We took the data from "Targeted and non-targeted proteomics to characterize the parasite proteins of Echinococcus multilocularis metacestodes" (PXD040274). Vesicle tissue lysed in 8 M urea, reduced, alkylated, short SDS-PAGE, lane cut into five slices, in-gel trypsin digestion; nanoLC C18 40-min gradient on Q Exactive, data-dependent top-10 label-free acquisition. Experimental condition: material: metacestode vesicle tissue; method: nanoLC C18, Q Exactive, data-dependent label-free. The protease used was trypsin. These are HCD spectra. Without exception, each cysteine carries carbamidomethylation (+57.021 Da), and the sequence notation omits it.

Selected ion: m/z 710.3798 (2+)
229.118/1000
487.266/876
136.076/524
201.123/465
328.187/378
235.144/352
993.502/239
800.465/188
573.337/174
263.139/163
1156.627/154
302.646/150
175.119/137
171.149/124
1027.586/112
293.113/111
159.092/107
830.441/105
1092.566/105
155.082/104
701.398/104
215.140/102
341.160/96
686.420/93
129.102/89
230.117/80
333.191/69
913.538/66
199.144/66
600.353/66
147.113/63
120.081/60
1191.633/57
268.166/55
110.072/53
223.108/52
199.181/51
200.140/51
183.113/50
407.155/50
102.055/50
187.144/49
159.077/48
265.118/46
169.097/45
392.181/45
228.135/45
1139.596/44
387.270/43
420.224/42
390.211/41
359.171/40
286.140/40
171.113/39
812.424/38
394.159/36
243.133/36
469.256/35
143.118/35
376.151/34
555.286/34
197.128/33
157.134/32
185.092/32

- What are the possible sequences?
  VEVVYETLPGWK (99%)

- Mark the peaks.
  229.118: b2+
487.266: y4+
136.076: immonium Y
201.123: a2+
328.187: b3+
993.502: y8+
171.149: internal VV-CO
293.113: internal YE
159.092: immonium W
830.441: y7+
1092.566: y9+
155.082: internal PG
701.398: y6+
215.140: internal TL
341.160: internal PGW
129.102: y1-H2O+
333.191: y2+
199.144: internal VV
600.353: y5+
147.113: y1+
1191.633: y10+
268.166: internal LPG
102.055: immonium E
187.144: internal TL-CO
265.118: internal YE-CO
390.211: y3+
812.424: y7-H2O+
394.159: internal YET
469.256: y4-H2O+
376.151: internal YET-H2O
197.128: internal TL-H2O
Another precursor seems to contribute: VYENLNIGEVLR [z=2] - y1+ 175.119, b2+ 263.139, y3+ 387.270, b3+ 392.181, y5+ 573.337, y6+ 686.420, y7+ 800.465, y9+ 1027.586, y10+ 1156.627